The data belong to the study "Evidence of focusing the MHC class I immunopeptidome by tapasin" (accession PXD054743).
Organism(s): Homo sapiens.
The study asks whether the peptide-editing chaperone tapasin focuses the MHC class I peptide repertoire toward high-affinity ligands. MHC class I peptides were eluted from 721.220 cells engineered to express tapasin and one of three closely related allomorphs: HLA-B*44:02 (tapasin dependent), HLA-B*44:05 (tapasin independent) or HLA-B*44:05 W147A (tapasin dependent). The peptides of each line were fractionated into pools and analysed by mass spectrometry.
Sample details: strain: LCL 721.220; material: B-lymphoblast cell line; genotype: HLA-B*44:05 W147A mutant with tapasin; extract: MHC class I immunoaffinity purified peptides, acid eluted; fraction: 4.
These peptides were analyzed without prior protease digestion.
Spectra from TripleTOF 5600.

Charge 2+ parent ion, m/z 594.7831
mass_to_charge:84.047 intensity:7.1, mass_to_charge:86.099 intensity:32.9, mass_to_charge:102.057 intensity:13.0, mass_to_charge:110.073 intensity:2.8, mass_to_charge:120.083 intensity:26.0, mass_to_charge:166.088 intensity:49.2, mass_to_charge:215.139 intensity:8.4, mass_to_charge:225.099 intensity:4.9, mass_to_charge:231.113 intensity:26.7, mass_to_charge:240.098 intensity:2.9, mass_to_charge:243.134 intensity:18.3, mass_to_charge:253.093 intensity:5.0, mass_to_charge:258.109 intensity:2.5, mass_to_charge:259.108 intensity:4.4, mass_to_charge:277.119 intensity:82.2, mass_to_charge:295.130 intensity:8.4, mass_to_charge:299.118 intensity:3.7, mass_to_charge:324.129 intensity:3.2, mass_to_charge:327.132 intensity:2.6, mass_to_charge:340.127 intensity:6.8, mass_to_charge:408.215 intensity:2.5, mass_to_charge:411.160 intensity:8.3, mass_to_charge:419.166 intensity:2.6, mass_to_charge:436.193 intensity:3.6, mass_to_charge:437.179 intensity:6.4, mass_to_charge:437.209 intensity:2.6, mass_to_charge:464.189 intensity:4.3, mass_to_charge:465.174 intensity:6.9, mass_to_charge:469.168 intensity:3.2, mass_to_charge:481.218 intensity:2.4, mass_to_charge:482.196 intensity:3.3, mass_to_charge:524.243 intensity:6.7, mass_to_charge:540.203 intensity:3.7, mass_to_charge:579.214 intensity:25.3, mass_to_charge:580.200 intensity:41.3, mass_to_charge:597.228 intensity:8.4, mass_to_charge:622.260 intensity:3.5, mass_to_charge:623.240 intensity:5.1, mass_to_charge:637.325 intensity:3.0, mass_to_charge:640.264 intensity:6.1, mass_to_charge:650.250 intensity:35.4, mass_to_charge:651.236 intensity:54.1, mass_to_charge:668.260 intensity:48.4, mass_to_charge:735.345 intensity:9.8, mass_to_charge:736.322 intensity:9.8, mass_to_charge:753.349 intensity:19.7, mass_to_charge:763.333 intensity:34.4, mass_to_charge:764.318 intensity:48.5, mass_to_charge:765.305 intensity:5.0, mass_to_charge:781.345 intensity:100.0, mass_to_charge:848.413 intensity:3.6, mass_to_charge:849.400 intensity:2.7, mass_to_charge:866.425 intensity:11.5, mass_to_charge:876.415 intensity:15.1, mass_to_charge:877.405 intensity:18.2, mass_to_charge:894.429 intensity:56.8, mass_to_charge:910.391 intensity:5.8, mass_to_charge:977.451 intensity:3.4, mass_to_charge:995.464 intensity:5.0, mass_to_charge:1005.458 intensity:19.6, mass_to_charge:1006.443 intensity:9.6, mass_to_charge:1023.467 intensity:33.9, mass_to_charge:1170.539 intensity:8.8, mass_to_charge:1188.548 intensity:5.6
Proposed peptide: QESHDALLEF (99%)
Modified residues: none
Chemical formula: C52H77N13O19
Monoisotopic mass: 1187.5459 Da
Bonds covered: 7 of 9
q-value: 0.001
Source protein: Zinc finger protein Rlf (RLF, Q13129)
Residues: 158-167
Species: Homo sapiens
Stretches of unproven order: Q1-E2, S3-H4
Ion assignments: 166.088 y1; 295.130 y2; 408.215 y3; 258.109 b2; 482.196 b4; 597.228 b5; 299.118 b5 2+; 668.260 b6; 781.345 b7; 894.429 b8; 1023.467 b9; 277.119 y2-H2O; 240.098 b2-H2O; 327.132 b3-H2O; 464.189 b4-H2O; 465.174 b4-NH3; 579.214 b5-H2O; 580.200 b5-NH3; 650.250 b6-H2O; 651.236 b6-NH3; 763.333 b7-H2O; 764.318 b7-NH3; 876.415 b8-H2O; 877.405 b8-NH3; 1005.458 b9-H2O; 1006.443 b9-NH3; 640.264 a6; 753.349 a7; 1188.548 precursor; 215.139 LE-CO internal; 225.099 SH internal; 243.134 LE internal; 253.093 HD internal; 324.129 HDA internal; 340.127 SHD internal; 411.160 SHDA internal; 437.209 HDAL internal; 469.168 ESHD internal; 84.047 immonium E-H2O; 86.099 immonium L/I; 102.057 immonium E; 110.073 immonium H; 120.083 immonium F